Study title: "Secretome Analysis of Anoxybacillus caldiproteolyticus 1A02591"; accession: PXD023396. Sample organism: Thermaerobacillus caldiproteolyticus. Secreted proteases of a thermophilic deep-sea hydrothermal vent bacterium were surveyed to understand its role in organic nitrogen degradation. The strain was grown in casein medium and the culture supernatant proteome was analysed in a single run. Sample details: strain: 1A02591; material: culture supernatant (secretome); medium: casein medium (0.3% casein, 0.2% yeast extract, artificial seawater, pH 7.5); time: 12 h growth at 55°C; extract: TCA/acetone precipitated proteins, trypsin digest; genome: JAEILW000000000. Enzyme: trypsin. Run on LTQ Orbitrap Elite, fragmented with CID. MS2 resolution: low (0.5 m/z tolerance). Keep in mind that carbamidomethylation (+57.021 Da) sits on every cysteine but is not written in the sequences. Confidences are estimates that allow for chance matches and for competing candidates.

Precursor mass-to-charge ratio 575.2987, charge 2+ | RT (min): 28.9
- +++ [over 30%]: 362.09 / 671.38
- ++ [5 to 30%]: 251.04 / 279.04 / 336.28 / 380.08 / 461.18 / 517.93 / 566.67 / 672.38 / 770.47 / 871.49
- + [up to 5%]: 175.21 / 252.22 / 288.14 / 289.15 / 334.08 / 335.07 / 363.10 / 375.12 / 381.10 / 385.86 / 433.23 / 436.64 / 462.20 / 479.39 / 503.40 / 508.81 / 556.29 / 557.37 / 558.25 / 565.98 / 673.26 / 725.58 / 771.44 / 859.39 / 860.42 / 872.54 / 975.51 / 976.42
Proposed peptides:
1. DYTVPAKAER (99%)
Calculated mass: 1148.5826 Da; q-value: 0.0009; From protein: Iron complex transport system substrate-binding protein (HNR31_001418, A0A7V9Z5X2); Residues: 62-71; Organism: Thermaerobacillus caldiproteolyticus; Neutral mass: 1148.583 Da
Fragment annotation: 175.21: y1, 375.12: y3, 503.40: y4, 671.38: y6, 336.28: y6++, 770.47: y7, 385.86: y7++, 871.49: y8, 517.93: y9++, 279.04: b2, 380.08: b3, 975.51: b9, 556.29: y5-H2O, 557.37: y5-NH3, 362.09: b3-H2O, 461.18: b4-H2O, 251.04: a2, 381.10: b3 isotope, 672.38: y6 isotope, 771.44: y7 isotope, 872.54: y8 isotope, 976.42: b9 isotope